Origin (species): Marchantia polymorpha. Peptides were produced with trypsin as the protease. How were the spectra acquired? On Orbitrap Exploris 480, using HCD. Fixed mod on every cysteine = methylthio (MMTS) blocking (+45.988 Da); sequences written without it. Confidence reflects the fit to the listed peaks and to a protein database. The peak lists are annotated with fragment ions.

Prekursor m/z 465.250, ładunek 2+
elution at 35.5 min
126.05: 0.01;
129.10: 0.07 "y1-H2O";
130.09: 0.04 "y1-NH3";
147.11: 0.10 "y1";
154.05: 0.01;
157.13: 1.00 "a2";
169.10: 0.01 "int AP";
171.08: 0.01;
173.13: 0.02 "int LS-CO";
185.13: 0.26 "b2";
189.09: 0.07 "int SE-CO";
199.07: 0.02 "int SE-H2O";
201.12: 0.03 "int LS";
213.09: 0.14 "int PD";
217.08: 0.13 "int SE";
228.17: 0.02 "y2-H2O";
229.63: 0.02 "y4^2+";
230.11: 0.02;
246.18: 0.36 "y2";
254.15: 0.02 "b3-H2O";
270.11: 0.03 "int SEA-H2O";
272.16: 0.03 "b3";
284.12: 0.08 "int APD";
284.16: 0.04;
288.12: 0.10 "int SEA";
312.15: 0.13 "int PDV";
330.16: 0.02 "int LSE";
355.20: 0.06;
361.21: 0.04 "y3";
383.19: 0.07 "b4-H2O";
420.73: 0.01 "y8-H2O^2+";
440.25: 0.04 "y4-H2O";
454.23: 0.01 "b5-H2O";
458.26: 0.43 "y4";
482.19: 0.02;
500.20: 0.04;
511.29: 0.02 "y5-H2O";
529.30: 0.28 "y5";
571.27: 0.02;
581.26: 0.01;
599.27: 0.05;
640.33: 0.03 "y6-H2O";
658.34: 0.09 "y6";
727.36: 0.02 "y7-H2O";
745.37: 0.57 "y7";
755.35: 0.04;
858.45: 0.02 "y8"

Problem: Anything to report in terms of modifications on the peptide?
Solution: Negative.

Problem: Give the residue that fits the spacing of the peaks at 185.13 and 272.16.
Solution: Gap: 87.03 | Match: serine (S) | Residue mass: 87.03

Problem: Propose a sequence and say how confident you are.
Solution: ALSEAPDVK
How sure: very high, 99%
Could also be: none

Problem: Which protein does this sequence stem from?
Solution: C2H2-type domain-containing protein (AXG93_93s1050, A0A176WS62), residues 562 to 570; the same sequence is also encoded elsewhere (other genes: 1).